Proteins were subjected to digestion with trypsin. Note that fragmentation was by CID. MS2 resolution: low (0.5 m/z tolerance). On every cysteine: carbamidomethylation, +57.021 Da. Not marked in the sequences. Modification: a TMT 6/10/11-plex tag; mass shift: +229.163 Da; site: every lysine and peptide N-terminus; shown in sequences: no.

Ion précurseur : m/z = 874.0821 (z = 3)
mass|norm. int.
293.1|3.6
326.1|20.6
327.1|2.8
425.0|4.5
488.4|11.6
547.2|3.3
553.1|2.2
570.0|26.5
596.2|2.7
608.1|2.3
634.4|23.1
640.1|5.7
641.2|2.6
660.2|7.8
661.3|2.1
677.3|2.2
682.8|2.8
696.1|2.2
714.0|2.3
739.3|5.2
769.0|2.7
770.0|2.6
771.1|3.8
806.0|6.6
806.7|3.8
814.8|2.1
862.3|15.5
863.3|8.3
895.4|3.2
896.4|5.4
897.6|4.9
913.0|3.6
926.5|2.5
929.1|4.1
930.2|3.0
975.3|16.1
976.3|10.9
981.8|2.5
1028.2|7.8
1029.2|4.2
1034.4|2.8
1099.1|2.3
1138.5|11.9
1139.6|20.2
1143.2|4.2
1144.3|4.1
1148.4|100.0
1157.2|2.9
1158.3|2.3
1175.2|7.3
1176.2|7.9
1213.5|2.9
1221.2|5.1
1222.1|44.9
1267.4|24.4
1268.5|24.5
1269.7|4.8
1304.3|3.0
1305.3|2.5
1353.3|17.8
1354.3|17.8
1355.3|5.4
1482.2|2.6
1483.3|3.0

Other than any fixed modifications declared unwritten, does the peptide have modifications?
Negative.

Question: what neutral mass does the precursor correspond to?
2619.224 Da = 3 × (m/z − 1.00728).

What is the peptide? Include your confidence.
FVAISDLYEPIDDGSESQVFC
Posterior probability: 99%
Other possibilities: none in contention

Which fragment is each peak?
326.1  y2
425.0  y3
488.4  b7^2
547.2  b3
553.1  y4
634.4  b9^2
640.1  y5
641.2  y5 isotope
660.2  b4
661.3  b4 isotope
682.8  b10^2
739.3  b11^2
862.3  b6
863.3  b6 isotope
975.3  b7
976.3  b7 isotope
981.8  b16-H2O^2
1028.2  y9
1029.2  y9 isotope
1034.4  b17^2
1138.5  b8
1148.4  b19^2
1267.4  b9
1268.5  b9 isotope
1353.3  y12
1354.3  y12 isotope

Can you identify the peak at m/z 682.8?
m/z 682.8: b10^2, the first 10 residues (FVAISDLYEP), charge 2+.